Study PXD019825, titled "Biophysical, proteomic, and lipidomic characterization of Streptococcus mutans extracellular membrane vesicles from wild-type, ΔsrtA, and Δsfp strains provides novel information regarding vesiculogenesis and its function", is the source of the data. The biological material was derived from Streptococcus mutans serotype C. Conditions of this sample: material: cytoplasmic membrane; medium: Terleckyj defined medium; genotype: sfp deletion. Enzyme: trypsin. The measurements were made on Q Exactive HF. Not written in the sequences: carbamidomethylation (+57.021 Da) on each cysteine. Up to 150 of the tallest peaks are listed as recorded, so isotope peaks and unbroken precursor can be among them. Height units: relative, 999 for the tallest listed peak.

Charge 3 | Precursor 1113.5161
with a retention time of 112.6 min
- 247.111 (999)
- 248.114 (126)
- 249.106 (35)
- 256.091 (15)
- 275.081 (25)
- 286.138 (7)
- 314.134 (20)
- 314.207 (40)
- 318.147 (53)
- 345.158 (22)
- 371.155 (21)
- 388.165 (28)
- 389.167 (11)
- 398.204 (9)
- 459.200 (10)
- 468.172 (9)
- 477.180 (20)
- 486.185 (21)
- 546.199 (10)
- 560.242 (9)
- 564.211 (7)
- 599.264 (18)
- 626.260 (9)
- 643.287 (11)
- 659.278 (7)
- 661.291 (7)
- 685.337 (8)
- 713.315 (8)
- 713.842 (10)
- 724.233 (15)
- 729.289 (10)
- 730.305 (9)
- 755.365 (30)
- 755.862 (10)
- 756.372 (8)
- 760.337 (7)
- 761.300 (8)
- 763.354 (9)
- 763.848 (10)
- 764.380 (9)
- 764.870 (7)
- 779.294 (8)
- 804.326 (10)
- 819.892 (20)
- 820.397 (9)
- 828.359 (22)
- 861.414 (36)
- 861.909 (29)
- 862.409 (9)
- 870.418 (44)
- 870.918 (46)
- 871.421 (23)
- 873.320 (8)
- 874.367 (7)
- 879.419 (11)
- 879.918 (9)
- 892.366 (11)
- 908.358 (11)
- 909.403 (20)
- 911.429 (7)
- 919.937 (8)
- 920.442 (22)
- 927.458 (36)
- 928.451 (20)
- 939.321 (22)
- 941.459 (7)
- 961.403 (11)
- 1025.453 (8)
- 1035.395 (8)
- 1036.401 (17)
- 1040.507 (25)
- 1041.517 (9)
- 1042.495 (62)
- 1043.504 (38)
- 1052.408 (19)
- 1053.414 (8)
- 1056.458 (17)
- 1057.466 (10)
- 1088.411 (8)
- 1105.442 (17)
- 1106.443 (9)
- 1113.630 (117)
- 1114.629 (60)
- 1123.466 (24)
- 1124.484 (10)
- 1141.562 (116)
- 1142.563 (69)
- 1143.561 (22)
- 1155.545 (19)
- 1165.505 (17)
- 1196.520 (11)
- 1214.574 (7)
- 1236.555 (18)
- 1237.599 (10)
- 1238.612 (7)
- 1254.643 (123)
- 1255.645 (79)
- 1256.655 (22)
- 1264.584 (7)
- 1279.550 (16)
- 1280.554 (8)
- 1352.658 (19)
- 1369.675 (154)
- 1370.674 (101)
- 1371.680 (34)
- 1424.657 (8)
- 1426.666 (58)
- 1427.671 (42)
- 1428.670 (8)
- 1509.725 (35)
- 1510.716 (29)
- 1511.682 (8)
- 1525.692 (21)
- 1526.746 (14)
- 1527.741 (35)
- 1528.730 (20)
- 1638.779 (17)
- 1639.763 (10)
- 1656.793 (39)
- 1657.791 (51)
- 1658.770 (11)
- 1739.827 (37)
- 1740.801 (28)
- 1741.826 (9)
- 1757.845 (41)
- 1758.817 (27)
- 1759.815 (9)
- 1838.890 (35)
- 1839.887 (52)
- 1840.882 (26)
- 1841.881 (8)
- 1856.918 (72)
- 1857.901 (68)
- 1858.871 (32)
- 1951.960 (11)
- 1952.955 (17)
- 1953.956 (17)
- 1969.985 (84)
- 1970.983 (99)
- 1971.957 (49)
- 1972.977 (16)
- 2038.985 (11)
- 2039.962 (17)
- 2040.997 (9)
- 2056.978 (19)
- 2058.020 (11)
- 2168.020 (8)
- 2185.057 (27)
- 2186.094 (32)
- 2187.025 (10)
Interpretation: TIVFNTNHDVLDGTETVISGASCTTNCLAPM [very strong]
Elemental formula: C139H224N38O51S3; Share of listed intensity explained: 67%; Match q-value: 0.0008; Taxon: Streptococcus mutans; Precursor neutral mass: 3337.526 Da; Stretches of unproven order: T1-V3, F4-H8, S19-A21, S22-L28, P30-M31
Ion assignments: 247.11 is y2, 248.11 is y2 M+1, 275.08 is NC internal, 286.14 is LDG internal, 314.21 is b3, 318.15 is y3, 345.16 is CLA internal, 388.17 is NCL internal, 389.17 is GTET internal, 459.20 is NCLA internal, 685.34 is b12^2+, 713.84 is b13^2+, 755.37 is b14-H2O^2+, 755.86 is b14-H2O^2+ M+1, 764.38 is b14^2+, 819.89 is b15-H2O^2+, 820.40 is b15-H2O^2+ M+1, 870.42 is b16-H2O^2+, 870.92 is b16-H2O^2+ M+1, 871.42 is b16-H2O^2+ M+2, 879.42 is b16^2+, 879.92 is b16^2+ M+1, 919.94 is b17-H2O^2+, 920.44 is b17-NH3^2+, 927.46 is b8, 1042.50 is b9, 1043.50 is b9 M+1, 1141.56 is b10, 1142.56 is b10 M+1, 1143.56 is b10 M+2, 1254.64 is b11, 1255.65 is b11 M+1, 1256.66 is b11 M+2, 1352.66 is b12-NH3, 1369.68 is b12, 1370.67 is b12 M+1, 1371.68 is b12 M+2, 1509.73 is b14-H2O, 1510.72 is b14-H2O M+1, 1527.74 is b14, 1638.78 is b15-H2O, 1656.79 is b15, 1657.79 is b15 M+1, 1739.83 is b16-H2O, 1740.80 is b16-NH3, 1757.85 is b16, 1838.89 is b17-H2O, 1839.89 is b17-NH3, 1840.88 is b17-NH3 M+1, 1841.88 is b17-NH3 M+2, 1856.92 is b17, 1951.96 is b18-H2O, 1952.96 is b18-NH3, 1953.96 is b18-NH3 M+1, 1969.99 is b18, 1970.98 is b18 M+1, 2038.99 is b19-H2O, 2185.06 is b21